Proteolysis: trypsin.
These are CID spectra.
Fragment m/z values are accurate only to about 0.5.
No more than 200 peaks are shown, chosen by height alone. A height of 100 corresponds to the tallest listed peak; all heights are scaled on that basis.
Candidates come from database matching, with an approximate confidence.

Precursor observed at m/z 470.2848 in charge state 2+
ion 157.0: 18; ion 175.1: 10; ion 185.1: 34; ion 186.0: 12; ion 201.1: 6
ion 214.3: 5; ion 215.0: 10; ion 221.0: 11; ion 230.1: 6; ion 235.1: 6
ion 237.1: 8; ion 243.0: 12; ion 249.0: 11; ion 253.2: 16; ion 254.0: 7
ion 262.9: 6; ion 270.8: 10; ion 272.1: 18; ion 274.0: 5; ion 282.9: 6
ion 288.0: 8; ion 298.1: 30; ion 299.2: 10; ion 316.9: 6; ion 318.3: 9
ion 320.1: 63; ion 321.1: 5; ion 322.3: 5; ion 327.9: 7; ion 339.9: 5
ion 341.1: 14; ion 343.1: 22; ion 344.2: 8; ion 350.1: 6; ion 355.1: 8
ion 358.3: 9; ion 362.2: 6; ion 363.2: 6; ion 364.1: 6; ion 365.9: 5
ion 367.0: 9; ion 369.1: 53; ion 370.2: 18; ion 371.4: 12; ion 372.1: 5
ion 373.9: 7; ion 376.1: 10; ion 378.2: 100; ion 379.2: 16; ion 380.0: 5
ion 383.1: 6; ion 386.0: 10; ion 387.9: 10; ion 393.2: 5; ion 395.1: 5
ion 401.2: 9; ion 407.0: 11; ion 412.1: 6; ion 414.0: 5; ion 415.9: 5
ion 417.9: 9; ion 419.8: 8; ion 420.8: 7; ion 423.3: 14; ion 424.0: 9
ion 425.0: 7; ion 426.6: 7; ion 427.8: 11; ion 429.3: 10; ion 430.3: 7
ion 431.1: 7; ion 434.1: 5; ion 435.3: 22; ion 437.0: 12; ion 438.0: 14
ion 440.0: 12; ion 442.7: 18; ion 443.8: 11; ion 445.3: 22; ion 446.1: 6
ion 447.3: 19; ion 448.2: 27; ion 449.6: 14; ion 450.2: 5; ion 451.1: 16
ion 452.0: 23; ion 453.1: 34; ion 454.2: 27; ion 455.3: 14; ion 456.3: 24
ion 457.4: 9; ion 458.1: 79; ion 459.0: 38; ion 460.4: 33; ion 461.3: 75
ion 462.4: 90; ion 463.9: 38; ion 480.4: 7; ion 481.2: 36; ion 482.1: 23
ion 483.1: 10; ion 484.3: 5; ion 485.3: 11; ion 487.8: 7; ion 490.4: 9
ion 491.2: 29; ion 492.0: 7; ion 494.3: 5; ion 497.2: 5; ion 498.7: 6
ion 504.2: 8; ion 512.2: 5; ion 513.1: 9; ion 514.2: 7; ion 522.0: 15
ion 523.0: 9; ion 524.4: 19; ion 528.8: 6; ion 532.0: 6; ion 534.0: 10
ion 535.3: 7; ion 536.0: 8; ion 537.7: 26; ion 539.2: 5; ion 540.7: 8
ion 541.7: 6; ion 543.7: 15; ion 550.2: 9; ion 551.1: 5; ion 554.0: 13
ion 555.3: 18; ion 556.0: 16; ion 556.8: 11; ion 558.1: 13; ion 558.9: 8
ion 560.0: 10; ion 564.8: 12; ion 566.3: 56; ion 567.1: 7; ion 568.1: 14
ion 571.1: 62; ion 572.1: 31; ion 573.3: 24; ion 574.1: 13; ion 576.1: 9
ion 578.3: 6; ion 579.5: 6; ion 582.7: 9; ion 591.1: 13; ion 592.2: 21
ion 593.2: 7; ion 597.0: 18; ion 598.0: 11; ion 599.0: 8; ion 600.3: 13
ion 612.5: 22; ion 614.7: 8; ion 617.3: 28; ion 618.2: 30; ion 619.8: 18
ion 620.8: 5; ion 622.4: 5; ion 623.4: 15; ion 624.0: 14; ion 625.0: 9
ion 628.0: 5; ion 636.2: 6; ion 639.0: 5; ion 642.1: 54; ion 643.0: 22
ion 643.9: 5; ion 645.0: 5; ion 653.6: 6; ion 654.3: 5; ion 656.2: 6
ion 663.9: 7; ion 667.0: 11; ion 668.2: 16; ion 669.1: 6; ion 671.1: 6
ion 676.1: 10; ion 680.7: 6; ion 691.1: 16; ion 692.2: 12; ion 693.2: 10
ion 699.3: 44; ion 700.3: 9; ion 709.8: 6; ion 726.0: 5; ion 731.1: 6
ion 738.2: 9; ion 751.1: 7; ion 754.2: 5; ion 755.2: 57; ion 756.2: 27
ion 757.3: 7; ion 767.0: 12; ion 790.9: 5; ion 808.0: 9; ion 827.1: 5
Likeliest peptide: IAIALDAPR - 0.99
Modified residues: none
Molecular formula: C42H74N12O12
Monoisotopic mass: 938.5549 Da
Bond coverage: 7 of 8
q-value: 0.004
Observed mass: 938.555 Da
Cleavage: one end was not made by the enzyme
Interpreted peaks: [(157.0, "a2+ or y1-H2O+"), (175.1, "y1+"), (185.1, "b2+"), (272.1, "y2+"), (298.1, "b3+"), (343.1, "y3+"), (369.1, "b4+"), (370.2, "b4+ 13C"), (378.2, "y7++"), (458.1, "y4+"), (461.3, "parent-H2O++"), (571.1, "y5+"), (572.1, "y5+ 13C"), (642.1, "y6+"), (643.0, "y6+ 13C"), (668.2, "b7+"), (669.1, "b7+ 13C"), (755.2, "y7+"), (756.2, "y7+ 13C")]